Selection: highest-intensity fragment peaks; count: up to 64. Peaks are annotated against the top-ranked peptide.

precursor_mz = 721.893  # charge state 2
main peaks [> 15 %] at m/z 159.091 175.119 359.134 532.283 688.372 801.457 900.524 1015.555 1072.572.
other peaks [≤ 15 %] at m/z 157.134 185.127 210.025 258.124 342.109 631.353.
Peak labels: y(7) at 688.372 | imm(W) at 159.091 | y(8) at 801.457 | y(11) at 1072.572 | y(5) at 532.283 | y(10) at 1015.555 | internal WGD at 359.134 | y(9) at 900.524 | y(1) at 175.119 | a(2) at 157.134 | b(2) at 185.127 | y(6) at 631.353 | internal AW at 258.124
Peptide matches:
1) LAWGDVLGVGNSVR, 0.99
Share of listed intensity explained: 96%
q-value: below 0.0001
Order not shown by the fragments: L1-A2, G10-V13

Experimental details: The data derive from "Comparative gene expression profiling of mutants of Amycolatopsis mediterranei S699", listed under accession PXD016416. Organism of origin: Amycolatopsis mediterranei S699. Sample conditions: material: cells. The enzyme used for digestion was trypsin. MS used: Q Exactive.